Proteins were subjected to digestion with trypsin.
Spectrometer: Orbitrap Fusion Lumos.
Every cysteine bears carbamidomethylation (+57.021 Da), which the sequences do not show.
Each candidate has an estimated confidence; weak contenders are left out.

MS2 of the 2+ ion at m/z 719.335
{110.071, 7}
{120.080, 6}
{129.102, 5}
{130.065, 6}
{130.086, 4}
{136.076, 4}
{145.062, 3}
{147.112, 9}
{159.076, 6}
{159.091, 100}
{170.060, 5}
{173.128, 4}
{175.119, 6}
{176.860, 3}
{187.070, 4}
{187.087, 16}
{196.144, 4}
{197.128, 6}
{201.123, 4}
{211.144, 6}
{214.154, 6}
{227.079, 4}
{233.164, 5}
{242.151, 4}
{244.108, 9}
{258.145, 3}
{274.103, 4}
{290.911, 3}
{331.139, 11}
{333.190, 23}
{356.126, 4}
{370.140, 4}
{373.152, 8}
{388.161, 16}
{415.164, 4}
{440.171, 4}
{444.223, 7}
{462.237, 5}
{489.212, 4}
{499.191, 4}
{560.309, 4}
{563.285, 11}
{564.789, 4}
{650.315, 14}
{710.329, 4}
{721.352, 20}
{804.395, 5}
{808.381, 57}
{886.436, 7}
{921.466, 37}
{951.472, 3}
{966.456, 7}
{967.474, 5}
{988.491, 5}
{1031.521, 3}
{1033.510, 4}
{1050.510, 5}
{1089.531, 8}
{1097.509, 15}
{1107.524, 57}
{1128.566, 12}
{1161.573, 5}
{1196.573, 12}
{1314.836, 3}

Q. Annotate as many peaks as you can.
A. y(1) 147.112 | y(2) 333.190 | y(3) 462.237 | y(4) 563.285 | y(5) 650.315 | y(6) 721.352 | y(7) 808.381 | y(8) 921.466 | y(9) 1050.510 | y(10) 1107.524 | b(2) 145.062 | b(3) 331.139 | b(4) 388.161 | y(1)-18 129.102 | y(1)-17 130.086 | y(3)-18 444.223 | y(10)-18 1089.531 | b(5)-18 499.191 | precursor-18^2 710.329 | internal SA 159.076 | internal LS-28 173.128 | internal GE 187.070 | internal LS 201.123 | internal GW 244.108 | internal WGE 373.152 | immonium W 159.091

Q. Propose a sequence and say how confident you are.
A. SGWGELSASTEWK
Confidence in the match: almost certain, 99%

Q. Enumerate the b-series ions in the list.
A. b2, b3 and b4.